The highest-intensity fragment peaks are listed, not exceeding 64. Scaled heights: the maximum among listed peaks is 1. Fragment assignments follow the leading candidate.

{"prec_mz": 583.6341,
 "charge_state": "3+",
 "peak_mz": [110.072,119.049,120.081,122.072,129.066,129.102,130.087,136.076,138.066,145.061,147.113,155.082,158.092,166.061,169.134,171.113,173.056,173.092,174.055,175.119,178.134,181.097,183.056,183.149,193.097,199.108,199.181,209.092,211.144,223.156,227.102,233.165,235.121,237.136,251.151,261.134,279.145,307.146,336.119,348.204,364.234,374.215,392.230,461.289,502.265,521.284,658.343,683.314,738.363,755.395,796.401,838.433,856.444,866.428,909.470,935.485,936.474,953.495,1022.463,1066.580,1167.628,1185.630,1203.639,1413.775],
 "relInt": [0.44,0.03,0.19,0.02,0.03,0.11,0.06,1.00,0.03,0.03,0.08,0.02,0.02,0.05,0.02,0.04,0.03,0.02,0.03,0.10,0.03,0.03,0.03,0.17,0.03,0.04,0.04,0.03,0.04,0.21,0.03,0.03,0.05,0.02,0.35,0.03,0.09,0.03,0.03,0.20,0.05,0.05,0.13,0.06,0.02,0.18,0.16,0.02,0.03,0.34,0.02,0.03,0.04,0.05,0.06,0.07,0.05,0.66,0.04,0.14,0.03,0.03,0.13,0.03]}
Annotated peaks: 175.119 [y1 +R], 374.215 [y3 +QA], 521.284 [y4 +F], 658.343 [y5 +H], 755.395 [y6 +P], 856.444 [y7 +T], 953.495 [y8 +P], 1066.580 [y9 +L], 1203.639 [y10 +H], 1413.775 [y12 +PI], 173.056 [b2 +DG], 336.119 [b3 +Y], 683.314 [b6 +PIH], 796.401 [b7 +L], 158.092 [y1-NH3], 738.363 [y6-NH3], 838.433 [y7-H2O], 935.485 [y8-H2O], 936.474 [y8-NH3], 1185.630 [y10-H2O], 145.061 [a2], 171.113 [int(PT-CO)], 181.097 [int(PT-H2O)], 183.149 [int(PI-CO)], 199.108 [int(PT)], 211.144 [int(PI)], 223.156 [int(IH-CO)], 235.121 [int(PH)], 251.151 [int(IH)], 348.204 [int(PIH)], 364.234 [int(IHL)], 461.289 [int(PIHL)], 110.072 [imm H], 120.081 [imm F], 136.076 [imm Y]
Proposed sequence: DGYPIHLPTPHFQAR, secure, 99%
Modified residues: none; Intensity explained: 81%; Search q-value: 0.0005; Neutral mass: 1747.880 Da

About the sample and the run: Organisms in this study: Spodoptera frugiperda and Trichoplusia ni. The proteins had been digested by trypsin. Processing: isotope clusters collapsed and converted to charge 1; other peaks left as measured.